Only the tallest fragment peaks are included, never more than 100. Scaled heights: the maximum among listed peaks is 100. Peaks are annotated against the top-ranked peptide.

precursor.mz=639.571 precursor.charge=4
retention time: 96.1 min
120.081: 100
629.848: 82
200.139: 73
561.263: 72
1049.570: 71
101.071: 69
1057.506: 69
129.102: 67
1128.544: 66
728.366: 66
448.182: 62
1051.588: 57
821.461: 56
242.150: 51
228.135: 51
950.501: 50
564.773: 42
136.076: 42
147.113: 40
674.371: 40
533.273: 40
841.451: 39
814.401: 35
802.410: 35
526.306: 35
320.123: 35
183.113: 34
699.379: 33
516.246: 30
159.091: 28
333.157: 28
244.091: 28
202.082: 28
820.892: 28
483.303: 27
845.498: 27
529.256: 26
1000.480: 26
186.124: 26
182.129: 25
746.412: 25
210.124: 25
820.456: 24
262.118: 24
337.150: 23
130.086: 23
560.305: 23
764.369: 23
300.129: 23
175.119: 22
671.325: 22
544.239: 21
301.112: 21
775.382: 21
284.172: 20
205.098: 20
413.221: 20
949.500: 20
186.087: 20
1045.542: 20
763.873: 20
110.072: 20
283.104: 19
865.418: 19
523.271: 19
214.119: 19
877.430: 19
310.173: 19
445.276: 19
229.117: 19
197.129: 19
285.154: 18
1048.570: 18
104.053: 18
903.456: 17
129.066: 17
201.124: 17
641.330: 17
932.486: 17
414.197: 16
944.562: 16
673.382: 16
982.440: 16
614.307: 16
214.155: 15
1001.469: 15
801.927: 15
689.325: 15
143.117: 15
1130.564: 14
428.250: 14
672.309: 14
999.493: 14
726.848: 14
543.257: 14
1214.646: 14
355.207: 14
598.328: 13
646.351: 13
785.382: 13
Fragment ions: 147.113 -> y1 +K | 284.172 -> y2 +H | 355.207 -> y3 +A | 483.303 -> y4 +K | 598.328 -> y5 +D | 699.379 -> y6 +T | 814.401 -> y7 +D | 1000.480 -> y8 +W | 1057.506 -> y9 +G | 529.256 -> y9^2 | 1128.544 -> y10 +A | 564.773 -> y10^2 | 614.307 -> y11^2 +V | 671.325 -> y12^2 +N | 763.873 -> y14^2 +GQ | 820.892 -> y15^2 +N | 877.430 -> y16^2 +I | 205.098 -> b2 +FG | 320.123 -> b3 +D | 448.182 -> b4 +Q | 561.263 -> b5 +I | 802.410 -> b7 +LQ | 129.102 -> y1-H2O | 130.086 -> y1-NH3 | 726.848 -> y13-NH3^2 | 1045.542 -> y19-H2O^2 | 543.257 -> b5-H2O | 544.239 -> b5-NH3 | 785.382 -> b7-NH3 | 533.273 -> a5 | 228.135 -> internal VAG | 285.154 -> internal ING | 300.129 -> internal NGQ | 301.112 -> internal GDQ | 414.197 -> internal GDQI | 101.071 -> Q immonium | 110.072 -> H immonium | 120.081 -> F immonium | 159.091 -> W immonium | 764.369 -> y14^2 iso1
Assignment: FGDQILQINGQNVAGWDTDKAHK [99%]
PTMs: none; Elemental formula: C112H171N33O36; Monoisotopic mass: 2554.2564 Da; Bond coverage: 19 of 22; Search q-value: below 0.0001; Protein: PDZ domain-containing protein (DPMN_083918, A0A9D3Y9V6); Order not shown by the fragments: F1-G2, L6-Q7, G10-Q11

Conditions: Sampled organism(s): Dreissena rostriformis bugensis. The sample: material: digestive gland. Proteins were cut into peptides with trypsin. Recorded on Q Exactive HF-X.